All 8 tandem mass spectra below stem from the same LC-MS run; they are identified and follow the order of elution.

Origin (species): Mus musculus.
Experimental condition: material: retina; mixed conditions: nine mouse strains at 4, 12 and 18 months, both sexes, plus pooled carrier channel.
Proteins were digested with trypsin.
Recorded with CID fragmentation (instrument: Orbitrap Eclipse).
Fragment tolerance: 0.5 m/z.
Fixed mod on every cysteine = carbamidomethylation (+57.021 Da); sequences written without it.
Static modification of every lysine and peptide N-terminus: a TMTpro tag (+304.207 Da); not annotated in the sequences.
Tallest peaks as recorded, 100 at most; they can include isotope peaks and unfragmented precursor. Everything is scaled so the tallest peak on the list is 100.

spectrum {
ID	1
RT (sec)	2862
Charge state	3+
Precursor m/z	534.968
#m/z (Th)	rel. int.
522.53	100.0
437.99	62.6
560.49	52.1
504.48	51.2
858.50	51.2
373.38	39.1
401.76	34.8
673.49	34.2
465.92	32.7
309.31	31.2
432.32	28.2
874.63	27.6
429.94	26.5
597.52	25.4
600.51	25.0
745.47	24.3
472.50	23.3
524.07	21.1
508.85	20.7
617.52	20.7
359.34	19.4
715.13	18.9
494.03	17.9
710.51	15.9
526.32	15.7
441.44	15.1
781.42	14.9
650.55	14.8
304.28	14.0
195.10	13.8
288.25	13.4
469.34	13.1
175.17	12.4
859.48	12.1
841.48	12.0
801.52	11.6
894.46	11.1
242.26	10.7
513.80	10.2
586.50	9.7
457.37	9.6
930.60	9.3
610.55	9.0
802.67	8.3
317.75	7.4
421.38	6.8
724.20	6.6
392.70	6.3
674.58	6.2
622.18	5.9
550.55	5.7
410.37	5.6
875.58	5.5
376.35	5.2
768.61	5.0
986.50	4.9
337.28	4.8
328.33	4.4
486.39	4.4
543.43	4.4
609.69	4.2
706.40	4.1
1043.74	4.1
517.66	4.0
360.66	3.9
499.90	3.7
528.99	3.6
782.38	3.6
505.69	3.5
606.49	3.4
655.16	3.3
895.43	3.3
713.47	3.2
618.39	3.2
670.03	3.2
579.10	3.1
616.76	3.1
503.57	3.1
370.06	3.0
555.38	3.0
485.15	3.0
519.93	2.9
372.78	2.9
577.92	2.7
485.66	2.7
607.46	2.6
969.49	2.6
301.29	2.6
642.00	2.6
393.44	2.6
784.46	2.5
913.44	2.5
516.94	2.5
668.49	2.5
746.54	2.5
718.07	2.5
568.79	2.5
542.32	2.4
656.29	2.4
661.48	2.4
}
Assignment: AQLQGQLQQER (confident)
Share of listed intensity explained: 54%; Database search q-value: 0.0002; Source protein: Rootletin (Crocc, Q8CJ40); Location: 1015-1025; Organism: Mus musculus
Peak assignments: {"522.53": "b7 2+", "560.49": "y4", "504.48": "b2", "858.50": "y7", "373.38": "b4 2+", "673.49": "y5", "465.92": "b6 2+", "309.31": "b3 2+", "432.32": "y3", "429.94": "y7 2+", "600.51": "b3-NH3", "745.47": "b4", "617.52": "b3", "715.13": "b10 2+", "494.03": "y8 2+", "650.55": "b9 2+", "304.28": "y2", "175.17": "y1", "859.48": "y7 isotope", "801.52": "y6", "586.50": "b8 2+", "930.60": "b6", "674.58": "y5 isotope", "550.55": "y9 2+", "376.35": "b1", "986.50": "y8", "337.28": "y5 2+", "486.39": "b2-H2O", "1043.74": "b7", "618.39": "b3 isotope", "746.54": "b4 isotope"}

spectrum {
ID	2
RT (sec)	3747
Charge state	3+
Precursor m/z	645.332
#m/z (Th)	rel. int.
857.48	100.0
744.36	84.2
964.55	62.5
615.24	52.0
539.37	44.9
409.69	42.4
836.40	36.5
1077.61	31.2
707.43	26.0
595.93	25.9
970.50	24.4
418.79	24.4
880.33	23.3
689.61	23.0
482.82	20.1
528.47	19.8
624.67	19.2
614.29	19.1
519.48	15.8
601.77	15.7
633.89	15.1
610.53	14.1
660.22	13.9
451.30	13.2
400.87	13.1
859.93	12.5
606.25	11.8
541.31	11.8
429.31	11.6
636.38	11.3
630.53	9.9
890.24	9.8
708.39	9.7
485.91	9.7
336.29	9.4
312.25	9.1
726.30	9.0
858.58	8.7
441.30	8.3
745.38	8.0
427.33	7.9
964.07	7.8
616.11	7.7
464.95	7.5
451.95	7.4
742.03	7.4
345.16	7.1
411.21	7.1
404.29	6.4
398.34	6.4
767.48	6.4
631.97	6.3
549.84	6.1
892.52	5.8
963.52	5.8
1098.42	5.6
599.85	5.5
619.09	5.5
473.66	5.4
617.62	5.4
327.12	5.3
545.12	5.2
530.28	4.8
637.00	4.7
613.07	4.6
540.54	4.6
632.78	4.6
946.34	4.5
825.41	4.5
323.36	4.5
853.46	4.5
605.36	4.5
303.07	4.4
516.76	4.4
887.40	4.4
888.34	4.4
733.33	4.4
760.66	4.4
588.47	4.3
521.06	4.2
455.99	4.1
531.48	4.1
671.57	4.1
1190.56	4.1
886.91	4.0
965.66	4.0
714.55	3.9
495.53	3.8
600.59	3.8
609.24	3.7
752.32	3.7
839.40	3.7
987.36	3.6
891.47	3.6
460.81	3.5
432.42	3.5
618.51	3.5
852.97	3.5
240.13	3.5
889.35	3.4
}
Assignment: VDSTEQIIESSEHR (confident)
Share of listed intensity explained: 55%; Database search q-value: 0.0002; Source protein: Interphotoreceptor matrix proteoglycan 2 (Impg2, Q80XH2); Location: 661-674; Organism: Mus musculus
Peak assignments: {"857.48": "y7", "744.36": "y6", "964.55": "b6", "615.24": "y5", "539.37": "b7 2+", "836.40": "b5", "1077.61": "b7", "707.43": "b4", "595.93": "b8 2+", "970.50": "y8", "418.79": "b5 2+", "880.33": "b13 2+", "482.82": "b6 2+", "614.29": "y10 2+", "519.48": "b2", "429.31": "y7 2+", "485.91": "y8 2+", "312.25": "y2", "726.30": "y6-H2O", "858.58": "y7 isotope", "441.30": "y3", "745.38": "y6 isotope", "616.11": "y5 isotope", "404.29": "b1", "549.84": "y9 2+", "965.66": "b6 isotope"}

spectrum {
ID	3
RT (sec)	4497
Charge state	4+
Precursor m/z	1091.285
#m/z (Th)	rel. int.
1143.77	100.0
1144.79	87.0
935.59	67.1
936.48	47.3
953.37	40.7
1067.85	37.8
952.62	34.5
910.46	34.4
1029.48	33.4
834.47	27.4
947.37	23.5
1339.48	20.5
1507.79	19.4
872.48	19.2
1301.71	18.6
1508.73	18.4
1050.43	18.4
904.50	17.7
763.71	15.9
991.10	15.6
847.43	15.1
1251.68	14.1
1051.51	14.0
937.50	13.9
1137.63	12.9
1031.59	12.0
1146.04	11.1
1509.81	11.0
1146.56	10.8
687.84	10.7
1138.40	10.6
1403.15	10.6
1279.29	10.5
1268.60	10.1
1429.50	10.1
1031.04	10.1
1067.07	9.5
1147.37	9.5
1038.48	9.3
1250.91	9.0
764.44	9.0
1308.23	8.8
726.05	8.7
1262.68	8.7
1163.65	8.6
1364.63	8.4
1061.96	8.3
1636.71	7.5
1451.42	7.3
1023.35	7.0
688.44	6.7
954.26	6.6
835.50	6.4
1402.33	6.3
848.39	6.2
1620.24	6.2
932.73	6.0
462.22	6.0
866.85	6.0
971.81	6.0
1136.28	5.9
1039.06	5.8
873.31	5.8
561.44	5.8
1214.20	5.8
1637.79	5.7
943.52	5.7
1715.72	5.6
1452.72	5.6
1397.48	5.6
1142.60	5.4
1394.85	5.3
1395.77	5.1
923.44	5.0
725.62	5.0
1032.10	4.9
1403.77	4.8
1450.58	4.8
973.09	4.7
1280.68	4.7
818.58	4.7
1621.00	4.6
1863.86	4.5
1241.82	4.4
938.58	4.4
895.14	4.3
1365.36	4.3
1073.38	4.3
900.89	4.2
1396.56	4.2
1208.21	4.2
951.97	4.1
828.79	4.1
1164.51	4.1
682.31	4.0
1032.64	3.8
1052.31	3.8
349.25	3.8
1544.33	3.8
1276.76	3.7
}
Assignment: HGGYQPSDEHKTDLNPDNLQGGDDLDPNYVLSSR (confident)
Share of listed intensity explained: 32%; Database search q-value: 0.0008; Source protein: Creatine kinase B-type (Ckb, Q04447); Location: 97-130; Organism: Mus musculus
Peak assignments: {"935.59": "y8", "936.48": "y8 isotope", "952.62": "b20 3+", "834.47": "b17 3+", "1507.79": "y14", "872.48": "b18 3+", "1508.73": "y14 isotope", "1050.43": "y9", "847.43": "b5", "1051.51": "y9 isotope", "1031.59": "b7", "1146.56": "b8", "1031.04": "b13 2+", "1147.37": "b8 isotope", "1038.48": "y19 2+", "1250.91": "b17 2+ or y23-H2O 2+", "726.05": "y13 2+", "1163.65": "y10", "1364.63": "b19 2+", "848.39": "b5 isotope", "462.22": "y4", "561.44": "y5", "1450.58": "y13", "818.58": "y15 2+", "1164.51": "y10 isotope", "349.25": "y3", "1544.33": "y25 2+"}

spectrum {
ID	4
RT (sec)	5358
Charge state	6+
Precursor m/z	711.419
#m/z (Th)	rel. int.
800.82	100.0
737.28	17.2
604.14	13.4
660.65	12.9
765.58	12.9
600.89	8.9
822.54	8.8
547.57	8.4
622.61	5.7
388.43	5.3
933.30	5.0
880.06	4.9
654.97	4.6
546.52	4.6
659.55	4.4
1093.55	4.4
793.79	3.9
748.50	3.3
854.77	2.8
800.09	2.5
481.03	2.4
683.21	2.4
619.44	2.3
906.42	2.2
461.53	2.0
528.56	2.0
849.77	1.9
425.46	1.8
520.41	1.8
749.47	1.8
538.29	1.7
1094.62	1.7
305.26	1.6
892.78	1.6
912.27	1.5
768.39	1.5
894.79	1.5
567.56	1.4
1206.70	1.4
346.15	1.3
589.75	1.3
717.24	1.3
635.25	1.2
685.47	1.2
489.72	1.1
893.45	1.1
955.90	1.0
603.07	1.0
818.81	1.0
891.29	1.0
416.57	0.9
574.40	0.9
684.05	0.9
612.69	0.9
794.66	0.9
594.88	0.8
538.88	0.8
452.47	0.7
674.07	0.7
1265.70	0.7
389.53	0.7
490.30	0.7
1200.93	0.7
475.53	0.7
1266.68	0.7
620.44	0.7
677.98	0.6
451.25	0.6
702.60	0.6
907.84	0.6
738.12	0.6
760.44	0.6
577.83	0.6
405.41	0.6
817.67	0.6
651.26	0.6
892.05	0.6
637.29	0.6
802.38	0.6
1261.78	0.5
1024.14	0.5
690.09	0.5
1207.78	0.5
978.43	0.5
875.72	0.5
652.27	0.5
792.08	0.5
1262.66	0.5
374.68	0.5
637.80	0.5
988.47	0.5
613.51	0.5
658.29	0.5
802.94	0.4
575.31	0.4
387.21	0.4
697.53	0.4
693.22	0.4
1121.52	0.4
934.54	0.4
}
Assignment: SQVETEDLILKPGVVHVIDIDRGEEKK (confident)
Share of listed intensity explained: 50%; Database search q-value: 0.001; Source protein: Aquaporin-4 (Aqp4, P55088); Location: 285-311; Organism: Mus musculus
Peak assignments: {"800.82": "y16 3+", "604.14": "b8 2+", "660.65": "b9 2+", "547.57": "b7 2+", "933.30": "b11 2+", "1093.55": "b7", "748.50": "b4", "619.44": "b3", "906.42": "y10 2+", "749.47": "b4 isotope", "1094.62": "b7 isotope", "620.44": "b3 isotope"}

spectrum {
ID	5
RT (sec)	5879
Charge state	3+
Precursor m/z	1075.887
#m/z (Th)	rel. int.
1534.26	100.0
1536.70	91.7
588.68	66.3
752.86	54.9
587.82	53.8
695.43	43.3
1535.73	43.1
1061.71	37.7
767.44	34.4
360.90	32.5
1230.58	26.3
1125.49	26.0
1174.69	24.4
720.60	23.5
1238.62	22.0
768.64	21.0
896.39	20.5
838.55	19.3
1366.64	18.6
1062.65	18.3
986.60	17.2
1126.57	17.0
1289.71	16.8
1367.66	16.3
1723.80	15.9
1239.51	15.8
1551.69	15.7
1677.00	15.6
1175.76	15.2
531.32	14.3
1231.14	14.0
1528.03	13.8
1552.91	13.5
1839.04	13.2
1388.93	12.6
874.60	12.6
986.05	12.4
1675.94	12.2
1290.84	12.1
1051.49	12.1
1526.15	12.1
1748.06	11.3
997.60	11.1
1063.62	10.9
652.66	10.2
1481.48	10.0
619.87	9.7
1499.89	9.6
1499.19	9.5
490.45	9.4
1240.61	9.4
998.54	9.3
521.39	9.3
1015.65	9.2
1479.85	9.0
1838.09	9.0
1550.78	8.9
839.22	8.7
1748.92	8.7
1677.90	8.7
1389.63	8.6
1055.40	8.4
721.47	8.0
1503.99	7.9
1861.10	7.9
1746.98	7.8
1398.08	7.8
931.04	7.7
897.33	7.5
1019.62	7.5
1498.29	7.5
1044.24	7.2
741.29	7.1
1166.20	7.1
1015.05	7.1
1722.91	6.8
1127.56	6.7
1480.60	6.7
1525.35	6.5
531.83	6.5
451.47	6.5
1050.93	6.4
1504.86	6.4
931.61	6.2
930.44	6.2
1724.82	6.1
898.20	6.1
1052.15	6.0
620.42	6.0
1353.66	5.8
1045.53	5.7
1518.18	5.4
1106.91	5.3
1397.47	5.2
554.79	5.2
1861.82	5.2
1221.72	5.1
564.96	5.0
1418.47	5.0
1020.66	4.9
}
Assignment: SEMDETQIQLAGDDVDLPEDLRK (confident)
Share of listed intensity explained: 44%; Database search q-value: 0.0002; Source protein: Complexin-4 (Cplx4, Q80WM3); Location: 86-108; Organism: Mus musculus
Peak assignments: {"752.86": "y10 2+", "587.82": "y7 2+", "1061.71": "y6", "767.44": "b4", "360.90": "y3 2+", "1230.58": "y19 2+", "1125.49": "b7", "1174.69": "y7", "720.60": "y3", "1238.62": "b8", "768.64": "b4 isotope", "896.39": "b5", "838.55": "y12 2+", "1366.64": "b9", "1062.65": "y6 isotope", "1126.57": "b7 isotope", "1289.71": "y8", "1367.66": "b9 isotope", "1239.51": "b8 isotope", "1677.00": "y12 isotope", "1175.76": "y7 isotope", "531.32": "y6 2+", "1388.93": "y9", "1675.94": "y12", "1290.84": "y8 isotope", "1051.49": "y16 2+", "619.87": "b8 2+", "521.39": "b2", "1479.85": "b10", "1550.78": "b11", "721.47": "y3 isotope", "1746.98": "y13", "897.33": "b5 isotope", "1722.91": "b13", "930.44": "y14 2+", "1353.66": "y21 2+"}

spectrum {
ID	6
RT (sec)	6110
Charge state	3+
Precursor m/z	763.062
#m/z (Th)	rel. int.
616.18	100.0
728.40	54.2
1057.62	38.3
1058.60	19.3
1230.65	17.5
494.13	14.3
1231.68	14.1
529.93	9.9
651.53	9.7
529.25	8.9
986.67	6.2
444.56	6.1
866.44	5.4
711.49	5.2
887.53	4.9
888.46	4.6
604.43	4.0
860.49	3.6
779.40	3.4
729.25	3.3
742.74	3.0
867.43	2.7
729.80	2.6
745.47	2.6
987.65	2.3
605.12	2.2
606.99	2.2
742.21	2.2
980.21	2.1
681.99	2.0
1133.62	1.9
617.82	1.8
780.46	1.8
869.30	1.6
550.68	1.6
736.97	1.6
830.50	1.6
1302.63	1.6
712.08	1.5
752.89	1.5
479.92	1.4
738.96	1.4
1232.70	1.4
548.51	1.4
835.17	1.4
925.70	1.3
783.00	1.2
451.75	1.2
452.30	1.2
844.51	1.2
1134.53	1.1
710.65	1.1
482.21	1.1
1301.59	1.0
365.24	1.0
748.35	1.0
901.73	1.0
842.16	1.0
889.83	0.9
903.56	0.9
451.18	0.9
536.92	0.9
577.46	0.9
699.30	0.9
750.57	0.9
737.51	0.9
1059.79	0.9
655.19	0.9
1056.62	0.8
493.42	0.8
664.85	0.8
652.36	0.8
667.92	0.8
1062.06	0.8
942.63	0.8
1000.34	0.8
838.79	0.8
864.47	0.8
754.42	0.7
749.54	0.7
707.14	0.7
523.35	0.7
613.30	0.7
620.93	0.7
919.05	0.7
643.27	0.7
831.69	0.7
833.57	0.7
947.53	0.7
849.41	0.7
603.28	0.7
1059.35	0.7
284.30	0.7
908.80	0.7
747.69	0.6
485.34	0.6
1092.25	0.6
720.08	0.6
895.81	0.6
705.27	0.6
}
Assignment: ADLPEGVAPPGLSPAEFCR (confident)
Share of listed intensity explained: 61%; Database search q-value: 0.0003
Peak assignments: {"616.18": "y11 2+", "1057.62": "b8", "1058.60": "b8 isotope", "1230.65": "y11", "494.13": "b7 2+", "1231.68": "y11 isotope", "651.53": "y12 2+", "529.25": "b8 2+", "986.67": "b7", "866.44": "y7", "711.49": "b12 2+", "887.53": "b6", "604.43": "b3", "779.40": "y6", "867.43": "y7 isotope", "987.65": "b7 isotope", "606.99": "y11-H2O 2+", "780.46": "y6 isotope"}

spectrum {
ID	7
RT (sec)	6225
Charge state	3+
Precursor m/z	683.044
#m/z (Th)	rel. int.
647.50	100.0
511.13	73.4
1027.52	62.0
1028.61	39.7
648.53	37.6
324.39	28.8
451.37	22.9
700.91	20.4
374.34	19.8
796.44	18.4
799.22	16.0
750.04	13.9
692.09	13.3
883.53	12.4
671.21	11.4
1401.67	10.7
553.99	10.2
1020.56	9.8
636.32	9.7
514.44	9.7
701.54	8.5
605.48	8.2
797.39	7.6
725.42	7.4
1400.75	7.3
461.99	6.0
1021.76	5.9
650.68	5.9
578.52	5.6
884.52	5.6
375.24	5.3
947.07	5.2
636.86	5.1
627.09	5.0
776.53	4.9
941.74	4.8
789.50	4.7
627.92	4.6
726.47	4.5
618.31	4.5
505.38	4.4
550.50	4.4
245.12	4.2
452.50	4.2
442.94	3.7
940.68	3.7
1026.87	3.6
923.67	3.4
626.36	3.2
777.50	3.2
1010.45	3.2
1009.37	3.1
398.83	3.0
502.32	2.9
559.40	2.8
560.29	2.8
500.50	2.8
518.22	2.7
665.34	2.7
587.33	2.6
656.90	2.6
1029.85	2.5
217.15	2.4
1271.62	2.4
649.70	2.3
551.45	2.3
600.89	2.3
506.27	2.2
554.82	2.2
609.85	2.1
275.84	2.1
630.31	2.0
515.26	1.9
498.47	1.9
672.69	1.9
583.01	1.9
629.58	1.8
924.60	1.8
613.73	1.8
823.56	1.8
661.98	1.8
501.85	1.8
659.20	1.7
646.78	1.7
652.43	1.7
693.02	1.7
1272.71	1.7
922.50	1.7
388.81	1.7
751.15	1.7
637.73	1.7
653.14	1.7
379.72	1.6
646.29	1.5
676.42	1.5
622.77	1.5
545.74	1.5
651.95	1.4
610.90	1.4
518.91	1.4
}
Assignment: CLFASGSPFEPVK (confident)
Share of listed intensity explained: 69%; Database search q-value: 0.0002; Source protein: NAD-dependent malic enzyme, mitochondrial (Me2, Q99KE1); Location: 441-453; Organism: Mus musculus
Peak assignments: {"647.50": "y3", "511.13": "y6 2+", "1027.52": "b7", "1028.61": "b7 isotope", "648.53": "y3 isotope", "324.39": "y3 2+", "451.37": "y1", "700.91": "b10 2+", "796.44": "b4", "799.22": "b12 2+", "692.09": "b10-H2O 2+", "883.53": "b5", "553.99": "b8-H2O 2+", "1020.56": "y6", "636.32": "b9 2+", "514.44": "b7 2+", "797.39": "b4 isotope", "725.42": "b3", "1400.75": "b10", "1021.76": "y6 isotope", "884.52": "b5 isotope", "776.53": "y4", "505.38": "b7-H2O 2+", "550.50": "y2", "452.50": "y1 isotope", "923.67": "y5", "626.36": "y9 2+", "1271.62": "b9", "275.84": "y2 2+", "924.60": "y5 isotope", "1272.71": "b9 isotope"}

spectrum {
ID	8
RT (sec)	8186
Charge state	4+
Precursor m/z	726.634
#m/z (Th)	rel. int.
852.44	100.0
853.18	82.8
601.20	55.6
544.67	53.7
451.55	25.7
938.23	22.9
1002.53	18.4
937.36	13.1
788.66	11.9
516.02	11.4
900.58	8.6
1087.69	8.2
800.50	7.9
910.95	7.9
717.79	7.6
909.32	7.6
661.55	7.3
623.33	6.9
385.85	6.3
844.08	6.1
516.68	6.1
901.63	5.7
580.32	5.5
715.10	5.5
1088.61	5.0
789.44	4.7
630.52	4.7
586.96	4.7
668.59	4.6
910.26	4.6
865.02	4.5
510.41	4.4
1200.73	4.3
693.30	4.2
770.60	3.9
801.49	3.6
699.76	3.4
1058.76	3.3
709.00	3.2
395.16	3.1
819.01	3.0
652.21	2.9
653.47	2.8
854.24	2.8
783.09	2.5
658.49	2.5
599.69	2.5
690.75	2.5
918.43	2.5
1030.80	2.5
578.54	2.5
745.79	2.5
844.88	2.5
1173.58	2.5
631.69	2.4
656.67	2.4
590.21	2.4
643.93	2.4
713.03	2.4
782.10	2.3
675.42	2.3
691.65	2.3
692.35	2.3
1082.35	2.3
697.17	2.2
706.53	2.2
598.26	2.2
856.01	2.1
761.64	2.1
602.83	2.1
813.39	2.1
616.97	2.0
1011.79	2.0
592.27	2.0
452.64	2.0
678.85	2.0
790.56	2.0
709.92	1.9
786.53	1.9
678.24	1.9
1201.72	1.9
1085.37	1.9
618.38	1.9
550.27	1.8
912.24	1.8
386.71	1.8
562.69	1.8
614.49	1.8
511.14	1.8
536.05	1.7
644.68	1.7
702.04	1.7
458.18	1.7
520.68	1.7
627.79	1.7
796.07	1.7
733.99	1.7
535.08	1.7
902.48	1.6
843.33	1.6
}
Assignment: VLLSAIEGIPGSDYVNANYIDGYR (confident)
Share of listed intensity explained: 47%; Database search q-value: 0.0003
Peak assignments: {"852.44": "y15 2+", "601.20": "b9 2+", "544.67": "b8 2+", "451.55": "b6 2+", "937.36": "y17 2+", "788.66": "b5", "516.02": "b7 2+", "900.58": "y7", "1087.69": "b8", "623.33": "y5", "1088.61": "b8 isotope", "630.52": "b3", "510.41": "y4", "1200.73": "b9", "1030.80": "b7", "631.69": "b3 isotope", "1201.72": "b9 isotope"}